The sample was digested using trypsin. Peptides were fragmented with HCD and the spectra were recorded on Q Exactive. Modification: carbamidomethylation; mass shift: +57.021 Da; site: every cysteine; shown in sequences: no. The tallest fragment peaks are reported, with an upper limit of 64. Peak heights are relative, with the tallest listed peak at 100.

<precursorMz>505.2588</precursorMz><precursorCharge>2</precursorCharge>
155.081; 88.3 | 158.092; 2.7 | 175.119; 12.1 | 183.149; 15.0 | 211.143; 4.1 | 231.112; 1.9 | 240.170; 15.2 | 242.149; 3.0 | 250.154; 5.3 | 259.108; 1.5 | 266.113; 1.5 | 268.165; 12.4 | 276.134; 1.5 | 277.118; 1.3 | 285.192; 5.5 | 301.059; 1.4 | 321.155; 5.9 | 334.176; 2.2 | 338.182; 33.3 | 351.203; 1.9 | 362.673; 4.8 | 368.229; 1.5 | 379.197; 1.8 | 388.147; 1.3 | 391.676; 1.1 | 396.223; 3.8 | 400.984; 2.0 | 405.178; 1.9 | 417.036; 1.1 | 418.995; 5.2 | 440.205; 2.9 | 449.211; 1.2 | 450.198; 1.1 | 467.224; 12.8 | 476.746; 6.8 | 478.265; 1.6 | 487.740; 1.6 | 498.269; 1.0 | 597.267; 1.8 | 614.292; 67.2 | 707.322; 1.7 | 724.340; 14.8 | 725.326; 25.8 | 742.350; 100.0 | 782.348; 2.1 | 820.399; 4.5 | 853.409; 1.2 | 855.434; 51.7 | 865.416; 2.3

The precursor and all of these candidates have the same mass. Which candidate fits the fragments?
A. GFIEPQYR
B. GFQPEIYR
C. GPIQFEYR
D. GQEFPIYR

Chosen: C (GPIQFEYR). A count of matched b and y ions gives 3 for A, 3 for B, 10 for C and 3 for D.

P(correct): 99%
Assigned peaks: b2 = 155.081; y1-NH3 = 158.092; y1 = 175.119; internal PI-CO = 183.149; internal PI = 211.143; a3 = 240.170; internal IQ = 242.149; b3-H2O = 250.154; internal FE-H2O = 259.108; b3 = 268.165; internal QF = 276.134; internal FE = 277.118; y2-NH3 = 321.155; y2 = 338.182; y5-H2O++ = 362.673; a4 = 368.229; b4-NH3 = 379.197; b4 = 396.223; internal QFE = 405.178; y3-H2O = 449.211; y3-NH3 = 450.198; y3 = 467.224; y7++ = 476.746; y4-NH3 = 597.267; y4 = 614.292; y5-H2O = 724.340; y5-NH3 = 725.326; y5 = 742.350; y6 = 855.434